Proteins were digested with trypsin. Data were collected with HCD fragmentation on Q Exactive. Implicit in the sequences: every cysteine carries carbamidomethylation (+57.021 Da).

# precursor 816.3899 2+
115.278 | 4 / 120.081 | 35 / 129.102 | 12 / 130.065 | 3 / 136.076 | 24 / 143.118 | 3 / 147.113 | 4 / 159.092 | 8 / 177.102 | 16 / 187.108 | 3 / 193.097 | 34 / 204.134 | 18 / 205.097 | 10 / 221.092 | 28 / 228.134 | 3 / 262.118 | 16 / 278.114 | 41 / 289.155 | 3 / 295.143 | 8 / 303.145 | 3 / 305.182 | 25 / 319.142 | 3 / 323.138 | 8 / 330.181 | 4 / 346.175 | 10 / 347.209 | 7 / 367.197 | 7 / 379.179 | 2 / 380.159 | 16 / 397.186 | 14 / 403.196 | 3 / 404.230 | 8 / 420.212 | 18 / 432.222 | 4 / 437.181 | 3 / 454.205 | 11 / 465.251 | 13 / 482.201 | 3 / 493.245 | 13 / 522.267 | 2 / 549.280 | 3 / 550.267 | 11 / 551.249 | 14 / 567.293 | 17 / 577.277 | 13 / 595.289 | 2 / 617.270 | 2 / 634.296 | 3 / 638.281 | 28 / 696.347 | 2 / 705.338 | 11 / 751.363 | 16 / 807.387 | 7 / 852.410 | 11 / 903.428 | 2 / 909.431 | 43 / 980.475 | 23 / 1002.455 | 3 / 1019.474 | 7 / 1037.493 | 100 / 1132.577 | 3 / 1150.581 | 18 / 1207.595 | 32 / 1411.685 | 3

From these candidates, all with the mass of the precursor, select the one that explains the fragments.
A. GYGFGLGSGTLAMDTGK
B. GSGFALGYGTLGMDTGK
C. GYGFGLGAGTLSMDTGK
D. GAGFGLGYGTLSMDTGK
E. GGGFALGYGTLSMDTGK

Answer: C
Matched b and y ions: 14 for A, 6 for B, 18 for C, 9 for D and 10 for E.

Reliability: secure, 99%
Ions assigned:
1037.493 y11
909.431 y9
278.114 b3
120.081 Imm-F
193.097 a2
1207.595 y13
221.092 b2
638.281 y6
305.182 y3
136.076 Imm-Y
980.475 y10
1150.581 y12
420.212 y4
204.134 y2
567.293 a6
751.363 y7
262.118 GFG internal
177.102 GF-CO internal
551.249 y5
577.277 b6-H2O
129.102 y1-H2O
454.205 a5
705.338 b8-H2O
852.410 y8
205.097 GF internal
807.387 parent-H2O(2+)
1019.474 y11-H2O
147.113 y1
482.201 b5
228.134 GLG internal
1411.685 y15
634.296 b7-H2O
1132.577 y12-H2O
187.108 y2-NH3
595.289 b6